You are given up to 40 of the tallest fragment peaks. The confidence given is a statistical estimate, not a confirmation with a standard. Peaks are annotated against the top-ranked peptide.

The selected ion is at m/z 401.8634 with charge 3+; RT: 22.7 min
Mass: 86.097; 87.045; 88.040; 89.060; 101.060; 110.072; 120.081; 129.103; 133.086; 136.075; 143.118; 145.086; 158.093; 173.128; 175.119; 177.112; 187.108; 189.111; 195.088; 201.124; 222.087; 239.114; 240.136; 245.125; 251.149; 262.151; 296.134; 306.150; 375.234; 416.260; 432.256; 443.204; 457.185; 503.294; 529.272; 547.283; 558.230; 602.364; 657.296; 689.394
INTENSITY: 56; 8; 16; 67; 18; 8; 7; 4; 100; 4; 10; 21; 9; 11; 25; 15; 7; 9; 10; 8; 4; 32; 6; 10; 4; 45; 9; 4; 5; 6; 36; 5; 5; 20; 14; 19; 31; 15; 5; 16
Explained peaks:
86.10 imm(L/I)
88.04 imm(D)
110.07 imm(H)
120.08 imm(F)
158.09 y1-17
175.12 y1
195.09 internal HG
239.11 b2
245.13 y2-17
262.15 y2
296.13 b3
375.23 y3
432.26 y4
443.20 b4
457.19 internal HGFD
529.27 y5-18
547.28 y5
558.23 b5
657.30 b6
Ranking:
- THGFDVDGISR: very strong
PTMs: none; Theoretical neutral mass: 1202.5680 Da; Bonds covered: 9 of 10; Order taken from the database: T1-H2
Apparently also in the isolation window: LSVSAGLR/2 at m/z 401.74, with b2 201.12, y4 416.26, y5 503.29, y6 602.36, y7 689.39

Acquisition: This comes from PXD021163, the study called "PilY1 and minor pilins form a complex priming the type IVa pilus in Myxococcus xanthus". The sample comes from Myxococcus xanthus DK 1622. Experimental condition: strain: DK1622 derivative. Proteolytic enzyme: trypsin. The data come from Q Exactive.